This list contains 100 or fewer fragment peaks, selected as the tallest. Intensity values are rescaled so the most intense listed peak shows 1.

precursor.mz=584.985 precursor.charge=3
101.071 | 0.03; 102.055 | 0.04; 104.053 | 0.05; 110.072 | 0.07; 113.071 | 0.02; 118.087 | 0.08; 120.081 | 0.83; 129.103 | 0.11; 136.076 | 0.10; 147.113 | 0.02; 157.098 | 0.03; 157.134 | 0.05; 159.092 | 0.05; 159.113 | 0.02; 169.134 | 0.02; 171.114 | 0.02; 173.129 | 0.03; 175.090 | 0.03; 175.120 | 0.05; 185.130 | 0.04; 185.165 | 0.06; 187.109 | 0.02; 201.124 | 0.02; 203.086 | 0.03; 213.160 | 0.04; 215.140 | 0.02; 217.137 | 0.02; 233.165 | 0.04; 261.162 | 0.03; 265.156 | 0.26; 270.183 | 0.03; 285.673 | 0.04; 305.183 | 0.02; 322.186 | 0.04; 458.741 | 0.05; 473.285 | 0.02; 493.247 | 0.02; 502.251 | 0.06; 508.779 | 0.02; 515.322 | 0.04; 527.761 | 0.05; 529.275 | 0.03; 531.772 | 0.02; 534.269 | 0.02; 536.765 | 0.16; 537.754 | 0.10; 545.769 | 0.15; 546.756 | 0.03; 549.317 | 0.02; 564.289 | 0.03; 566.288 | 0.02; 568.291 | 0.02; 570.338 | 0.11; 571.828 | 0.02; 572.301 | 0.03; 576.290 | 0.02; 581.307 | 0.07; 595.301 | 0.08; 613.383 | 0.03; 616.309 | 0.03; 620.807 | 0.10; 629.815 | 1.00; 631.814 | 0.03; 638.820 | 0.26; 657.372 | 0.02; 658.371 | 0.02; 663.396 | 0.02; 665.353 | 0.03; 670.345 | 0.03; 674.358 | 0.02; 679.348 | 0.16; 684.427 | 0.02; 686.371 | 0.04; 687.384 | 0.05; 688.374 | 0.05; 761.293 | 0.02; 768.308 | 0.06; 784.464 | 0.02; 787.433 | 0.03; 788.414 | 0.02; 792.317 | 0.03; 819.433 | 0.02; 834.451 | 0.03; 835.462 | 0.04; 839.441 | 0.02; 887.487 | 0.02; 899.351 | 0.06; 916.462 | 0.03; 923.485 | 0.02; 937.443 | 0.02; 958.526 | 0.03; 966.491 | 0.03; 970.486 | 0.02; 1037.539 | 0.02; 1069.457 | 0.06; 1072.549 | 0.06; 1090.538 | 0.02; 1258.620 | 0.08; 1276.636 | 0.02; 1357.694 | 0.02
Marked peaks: {"118.087": "y1", "265.156": "y2", "663.396": "y6", "185.130": "b2", "322.186": "b3", "549.317": "b5", "686.371": "b6", "787.433": "b7", "916.462": "b8", "458.741": "b8++", "502.251": "b9++", "1090.538": "b10", "545.769": "b10++", "595.301": "b11++", "1276.636": "b12", "638.820": "b12++", "493.247": "b9-H2O++", "536.765": "b10-H2O++", "1258.620": "b12-H2O", "629.815": "b12-H2O++", "1357.694": "b13-H2O", "679.348": "b13-H2O++", "157.134": "a2", "159.113": "int. SV-CO", "185.165": "int. VL-CO", "187.109": "int. SV", "213.160": "int. VL", "233.165": "int. LF-CO", "261.162": "int. LF", "102.055": "immonium E", "110.072": "immonium H", "120.081": "immonium F"}
Candidate sequences: {"AIHNIHTESSVSVLFV": "high"}
Theoretical neutral mass: 1751.9206 Da; Protein match: Ribose-phosphate pyrophosphokinase (prsA, Q72BQ9); Residues: 297-312; Protein's organism: Nitratidesulfovibrio vulgaris; Precursor neutral mass: 1751.933 Da; Order not fixed by the main ion series: A1-I2, N4-I5, V13-L14

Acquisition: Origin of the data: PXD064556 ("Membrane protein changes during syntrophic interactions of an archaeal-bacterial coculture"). Organisms in this study: Nitratidesulfovibrio vulgaris str. Hildenborough and Methanococcus maripaludis S2. Recorded for this sample: material: whole cells; medium: CCMA medium, anaerobic, 37 °C; time: stationary phase. Proteolytic enzyme: trypsin. Spectra were recorded on Orbitrap Exploris 480 using HCD fragmentation.